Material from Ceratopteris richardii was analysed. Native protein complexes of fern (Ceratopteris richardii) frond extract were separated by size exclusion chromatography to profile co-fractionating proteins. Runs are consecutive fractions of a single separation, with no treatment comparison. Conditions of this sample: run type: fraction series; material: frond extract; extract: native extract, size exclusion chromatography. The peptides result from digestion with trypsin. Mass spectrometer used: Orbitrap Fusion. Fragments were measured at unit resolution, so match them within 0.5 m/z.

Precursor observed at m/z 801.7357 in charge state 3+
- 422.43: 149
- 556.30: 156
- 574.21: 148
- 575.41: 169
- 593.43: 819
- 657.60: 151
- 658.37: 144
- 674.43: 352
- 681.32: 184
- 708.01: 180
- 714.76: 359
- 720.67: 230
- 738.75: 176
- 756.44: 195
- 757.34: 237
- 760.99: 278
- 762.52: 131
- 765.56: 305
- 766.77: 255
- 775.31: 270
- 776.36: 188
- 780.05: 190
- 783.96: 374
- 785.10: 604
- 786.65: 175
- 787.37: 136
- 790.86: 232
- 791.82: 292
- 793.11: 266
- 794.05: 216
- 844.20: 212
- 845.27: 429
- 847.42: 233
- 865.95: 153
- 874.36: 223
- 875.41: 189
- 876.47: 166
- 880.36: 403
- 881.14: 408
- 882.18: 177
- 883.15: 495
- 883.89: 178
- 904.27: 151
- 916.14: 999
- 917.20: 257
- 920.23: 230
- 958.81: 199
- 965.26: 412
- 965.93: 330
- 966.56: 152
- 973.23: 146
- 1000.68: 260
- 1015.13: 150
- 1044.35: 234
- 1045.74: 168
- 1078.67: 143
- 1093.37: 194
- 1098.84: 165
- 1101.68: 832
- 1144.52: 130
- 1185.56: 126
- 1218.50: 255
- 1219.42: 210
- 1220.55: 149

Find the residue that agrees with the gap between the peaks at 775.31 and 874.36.
Taking the difference yields 99.05, in agreement with valine (V), residue mass 99.07.

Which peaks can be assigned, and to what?
- b6-18, 556.30
- b6, 574.21
- y11^2, 593.43
- y12^2, 657.60
- y6, 674.43
- y14^2, 714.76
- b16^2, 765.56
- y7, 775.31
- b9, 847.42
- y8, 874.36
- y17^2, 880.36
- y19^2, 965.26
- y20^2, 1000.68
- y21^2, 1044.35
- y11, 1185.56
- b13, 1218.50
- b13 iso1, 1219.42

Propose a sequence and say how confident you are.
TTNSAVAAMEGGKPTIVTNAEGQR
Confidence: near certain, 99%

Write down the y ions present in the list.
y6, y7, y8, y11, y12, y14, y17, y19, y20 and y21.

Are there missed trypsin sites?
No missed sites.

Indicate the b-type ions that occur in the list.
b6, b9, b13 and b16.

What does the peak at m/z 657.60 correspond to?
At m/z 657.60 the ion is y12^2, which denotes the last 12 residues (KPTIVTNAEGQR), charge 2+.